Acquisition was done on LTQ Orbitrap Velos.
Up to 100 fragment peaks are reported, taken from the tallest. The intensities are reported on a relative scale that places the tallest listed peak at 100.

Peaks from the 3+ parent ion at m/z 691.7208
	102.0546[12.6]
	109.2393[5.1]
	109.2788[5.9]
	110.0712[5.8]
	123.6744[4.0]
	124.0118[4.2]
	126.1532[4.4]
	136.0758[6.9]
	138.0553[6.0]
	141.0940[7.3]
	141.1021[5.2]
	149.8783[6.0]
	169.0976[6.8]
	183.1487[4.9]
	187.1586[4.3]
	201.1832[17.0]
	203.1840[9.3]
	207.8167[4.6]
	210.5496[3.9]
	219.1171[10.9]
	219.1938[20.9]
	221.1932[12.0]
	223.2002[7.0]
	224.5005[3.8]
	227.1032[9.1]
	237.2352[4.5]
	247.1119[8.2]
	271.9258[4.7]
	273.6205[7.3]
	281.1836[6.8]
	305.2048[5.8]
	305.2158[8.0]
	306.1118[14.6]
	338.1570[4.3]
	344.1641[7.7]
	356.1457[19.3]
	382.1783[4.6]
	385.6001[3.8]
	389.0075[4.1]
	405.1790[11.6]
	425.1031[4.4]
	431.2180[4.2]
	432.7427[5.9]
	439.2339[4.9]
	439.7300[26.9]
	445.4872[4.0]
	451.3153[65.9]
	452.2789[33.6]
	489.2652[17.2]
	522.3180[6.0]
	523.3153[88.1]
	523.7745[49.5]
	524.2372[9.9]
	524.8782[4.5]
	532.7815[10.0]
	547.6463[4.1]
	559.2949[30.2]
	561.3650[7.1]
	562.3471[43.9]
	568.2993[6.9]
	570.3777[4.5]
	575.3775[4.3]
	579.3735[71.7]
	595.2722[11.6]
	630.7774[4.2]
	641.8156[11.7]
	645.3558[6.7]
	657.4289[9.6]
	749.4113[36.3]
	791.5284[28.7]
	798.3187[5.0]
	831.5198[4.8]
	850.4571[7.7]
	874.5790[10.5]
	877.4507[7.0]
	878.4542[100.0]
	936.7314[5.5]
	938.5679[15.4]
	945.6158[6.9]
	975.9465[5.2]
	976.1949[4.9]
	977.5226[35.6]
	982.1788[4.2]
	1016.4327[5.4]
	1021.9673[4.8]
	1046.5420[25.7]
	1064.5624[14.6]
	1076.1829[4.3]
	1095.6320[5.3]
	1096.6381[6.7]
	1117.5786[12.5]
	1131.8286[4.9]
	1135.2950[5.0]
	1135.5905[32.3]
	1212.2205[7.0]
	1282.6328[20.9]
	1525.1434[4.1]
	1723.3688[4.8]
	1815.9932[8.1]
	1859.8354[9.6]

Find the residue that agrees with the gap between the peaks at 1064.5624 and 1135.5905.
The difference is 71.0281, which corresponds to alanine (A), residue mass 71.0371.

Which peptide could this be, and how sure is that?
1. [iTRAQ8plex]-FAPEEVSAM[Oxidation]VLQK[iTRAQ8plex] [very high]

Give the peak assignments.
102.0546 immonium E; 141.1021 internal-AP-CO; 169.0976 internal-AP; 219.1171 internal-M[Oxidation]V-CO; 227.1032 internal-PE; 247.1119 internal-M[Oxidation]V; 305.2158 cleaved tag; 306.1118 internal-SAM[Oxidation]; 356.1457 internal-PEE; 405.1790 internal-VSAM[Oxidation]; 451.3153 y1; 452.2789 b1; 523.3153 b2; 561.3650 y2-H2O; 562.3471 y2-NH3; 579.3735 y2; 749.4113 b4; 791.5284 y4; 850.4571 a5; 878.4542 b5; 938.5679 y5; 977.5226 b6; 1046.5420 b7-H2O; 1064.5624 b7; 1096.6381 y7; 1117.5786 b8-H2O; 1135.5905 b8; 1282.6328 b9

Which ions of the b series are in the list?
b1, b2, b4, b5, b6, b7, b8 and b9.

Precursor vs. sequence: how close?
Theoretical m/z = 691.7219, thus error = -1.5 ppm.